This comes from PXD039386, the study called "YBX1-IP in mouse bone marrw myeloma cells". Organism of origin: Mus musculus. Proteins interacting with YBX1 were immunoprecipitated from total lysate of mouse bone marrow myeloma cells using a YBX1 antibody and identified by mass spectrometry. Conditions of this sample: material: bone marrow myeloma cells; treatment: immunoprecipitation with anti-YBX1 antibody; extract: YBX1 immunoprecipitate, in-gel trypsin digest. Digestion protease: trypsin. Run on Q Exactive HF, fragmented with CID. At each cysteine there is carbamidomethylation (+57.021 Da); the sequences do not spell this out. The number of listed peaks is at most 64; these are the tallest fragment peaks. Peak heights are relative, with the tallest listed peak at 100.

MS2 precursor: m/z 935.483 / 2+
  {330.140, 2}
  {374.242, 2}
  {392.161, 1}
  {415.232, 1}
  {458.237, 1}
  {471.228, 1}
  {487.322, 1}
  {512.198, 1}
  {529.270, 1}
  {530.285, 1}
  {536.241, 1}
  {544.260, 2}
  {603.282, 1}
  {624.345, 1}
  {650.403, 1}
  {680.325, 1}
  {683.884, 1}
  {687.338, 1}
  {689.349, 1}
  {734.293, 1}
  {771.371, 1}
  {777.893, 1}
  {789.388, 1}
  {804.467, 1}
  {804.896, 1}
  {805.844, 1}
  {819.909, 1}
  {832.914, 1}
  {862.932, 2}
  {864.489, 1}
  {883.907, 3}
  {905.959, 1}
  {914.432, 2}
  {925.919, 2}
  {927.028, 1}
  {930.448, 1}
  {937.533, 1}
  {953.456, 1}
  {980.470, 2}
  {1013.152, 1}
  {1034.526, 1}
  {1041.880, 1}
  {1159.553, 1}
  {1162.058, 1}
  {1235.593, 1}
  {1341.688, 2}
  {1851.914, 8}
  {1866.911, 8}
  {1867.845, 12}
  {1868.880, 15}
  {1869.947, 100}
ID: KAQSNPYYNGPYLNLK
Probability correct: 90%
Formula: C86H128N22O25 | Explained intensity: 55% | Cleavages seen: 6 of 15 | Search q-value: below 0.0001 | Precursor neutral mass: 1868.951 Da | Order not fixed by the main ion series: K1-S4, P6-Y7, Y8-N9, G10-Y12, N14-K16
Peak identities:
  {330.140, 2} (?)
  {374.242, 2} (y3)
  {392.161, 1} (?)
  {415.232, 1} (b4)
  {458.237, 1} (?)
  {471.228, 1} (?)
  {487.322, 1} (y4)
  {512.198, 1} (?)
  {529.270, 1} (b5)
  {530.285, 1} (?)
  {536.241, 1} (?)
  {544.260, 2} (?)
  {603.282, 1} (?)
  {624.345, 1} (?)
  {650.403, 1} (?)
  {680.325, 1} (?)
  {683.884, 1} (?)
  {687.338, 1} (?)
  {689.349, 1} (?)
  {734.293, 1} (?)
  {771.371, 1} (b7-H2O)
  {777.893, 1} (?)
  {789.388, 1} (b7)
  {804.467, 1} (y7)
  {804.896, 1} (?)
  {805.844, 1} (?)
  {819.909, 1} (?)
  {832.914, 1} (?)
  {862.932, 2} (y15-NH3^2+)
  {864.489, 1} (?)
  {883.907, 3} (?)
  {905.959, 1} (?)
  {914.432, 2} (?)
  {925.919, 2} (?)
  {927.028, 1} (?)
  {930.448, 1} (?)
  {937.533, 1} (?)
  {953.456, 1} (?)
  {980.470, 2} (?)
  {1013.152, 1} (?)
  {1034.526, 1} (?)
  {1041.880, 1} (?)
  {1159.553, 1} (?)
  {1162.058, 1} (?)
  {1235.593, 1} (?)
  {1341.688, 2} (y11)
  {1851.914, 8} (?)
  {1866.911, 8} (?)
  {1867.845, 12} (?)
  {1868.880, 15} (?)
  {1869.947, 100} (precursor)